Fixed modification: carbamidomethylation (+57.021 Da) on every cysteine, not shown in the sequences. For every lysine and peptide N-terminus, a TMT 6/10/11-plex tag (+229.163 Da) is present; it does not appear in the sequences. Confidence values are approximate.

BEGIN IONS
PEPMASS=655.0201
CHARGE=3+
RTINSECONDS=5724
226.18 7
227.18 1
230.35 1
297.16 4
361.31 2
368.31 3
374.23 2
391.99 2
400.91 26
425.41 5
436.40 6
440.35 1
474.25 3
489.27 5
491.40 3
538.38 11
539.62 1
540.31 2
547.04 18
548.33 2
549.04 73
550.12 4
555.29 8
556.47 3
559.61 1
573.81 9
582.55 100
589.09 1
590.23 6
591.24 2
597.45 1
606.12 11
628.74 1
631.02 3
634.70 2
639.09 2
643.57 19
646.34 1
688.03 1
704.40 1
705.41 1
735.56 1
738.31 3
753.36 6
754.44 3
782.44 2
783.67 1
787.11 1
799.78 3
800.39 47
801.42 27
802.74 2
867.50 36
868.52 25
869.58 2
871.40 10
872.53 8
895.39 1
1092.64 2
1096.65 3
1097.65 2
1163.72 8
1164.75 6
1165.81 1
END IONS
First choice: PLDPTNPQAPLTDAQR
Confidence: firm, 99%
Mods: only the fixed ones
Formula: C82[13C]4H140N23[15N]O28
Share of listed intensity explained: 80%
Bond coverage: 8 of 15
Protein match: L-type lectin-like domain-containing protein (PAPYR_3401, A0ABQ8URN2)
Residues: 320-335
Order not fixed by the main ion series: P1-D3, P4-T5, P7-Q8, D13-R16
Peak labels:
582.55,b9^2+
549.04,y10^2+
800.39,y7
867.50,b6
801.42,y7 isotope
400.91,y7^2+
868.52,b6 isotope
547.04,b8^2+
606.12,y11^2+
871.40,y8
573.81,b9-H2O^2+ or b9-NH3^2+
1163.72,b9
555.29,b3
436.40,y8^2+
1164.75,b9 isotope
753.36,b5
590.23,y5
489.27,y4
491.40,y9-H2O^2+
754.44,b5 isotope
1096.65,y10
631.02,b10^2+
556.47,b3 isotope
591.24,y5 isotope

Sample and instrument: The sample originates from Paratrimastix pyriformis. The sample: material: cells; tmt channels: differential centrifugation subcellular fractions (LOPIT). Protein cleavage by trypsin. Instrument: Orbitrap Fusion, CID. Low-resolution MS/MS; allow 0.5 m/z on fragment masses.